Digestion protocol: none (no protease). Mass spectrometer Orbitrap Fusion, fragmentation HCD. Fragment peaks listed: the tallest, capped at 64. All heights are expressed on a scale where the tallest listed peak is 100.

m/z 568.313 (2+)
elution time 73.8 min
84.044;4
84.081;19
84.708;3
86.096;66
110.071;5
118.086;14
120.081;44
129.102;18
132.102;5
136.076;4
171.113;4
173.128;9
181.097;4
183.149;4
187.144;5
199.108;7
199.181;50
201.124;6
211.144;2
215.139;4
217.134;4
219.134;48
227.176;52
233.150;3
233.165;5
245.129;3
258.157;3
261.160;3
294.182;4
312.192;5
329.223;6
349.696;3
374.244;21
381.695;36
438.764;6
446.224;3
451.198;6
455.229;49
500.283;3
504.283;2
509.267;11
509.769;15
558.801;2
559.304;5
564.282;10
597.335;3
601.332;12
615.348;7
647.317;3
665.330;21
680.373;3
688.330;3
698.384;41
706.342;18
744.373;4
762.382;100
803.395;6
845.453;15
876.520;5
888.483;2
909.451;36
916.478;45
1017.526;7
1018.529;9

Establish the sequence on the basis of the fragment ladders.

Precursor: m/z 568.313; charge: 2+; neutral mass: 1134.611 Da.

y ions read from the C-terminal end; the starting point is water plus a proton (19.018):
y 451.198: +432.180 = a stretch of undetermined residues
y 564.282: +113.084 = L/I
y 665.330: +101.048 = T
y 762.382: +97.052 = P
y 909.451: +147.069 = F
Final y -> MH+: 226.17 = maybe L/I + L/I

With a proton (1.007) as the starting point, the b ladder from the N-terminus reads:
b2 227.176: +226.169 = maybe L/I + L/I
b3 374.244: +147.068 = F

What the steps support is <226.169>FPTL<432.180>; they leave the rest open. Read L as L or I.

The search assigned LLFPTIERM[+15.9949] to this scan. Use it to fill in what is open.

226.169 = LL (calculated 226.168)
432.180 = ERM[+15.9949] (calculated 432.179)
The whole peptide comes to 1134.611 Da, against 1134.611 measured.

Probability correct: 99%
Fragment ions:
- y3 +ERM[+15.9949], 451.198
- y4 +I, 564.282
- y5 +T, 665.330
- y6 +P, 762.382
- y6++, 381.695
- y7 +F, 909.451
- y7++, 455.229
- b2 +LL, 227.176
- b3 +F, 374.244
- y2-CH4SO, 258.157
- y4-CH4SO, 500.283
- y5-CH4SO, 601.332
- y5-H2O, 647.317
- y6-CH4SO, 698.384
- y6-H2O, 744.373
- y6-CH4SO++, 349.696
- y7-CH4SO, 845.453
- y7-H2O++, 446.224
- a2, 199.181
- parent-H2O++, 559.304
- internal PT-CO, 171.113
- internal PT-H2O, 181.097
- internal TI-CO, 187.144
- internal PT, 199.108
- internal TI, 215.139
- internal FP-CO, 217.134
- internal LF-CO, 233.165
- internal FP, 245.129
- internal LF, 261.160
- internal PTI-H2O, 294.182
- internal PTI, 312.192
- internal PTIER, 597.335
- imm E-H2O, 84.044
- imm L/I, 86.096
- imm F, 120.081
Probable second peptide in the scan: KLFDSDPITV, 2+, precursor 567.81. Ions: y1 118.086, y2 219.134, b4 504.283, b6 706.342, b7 803.395, b8 916.478, b9 1017.526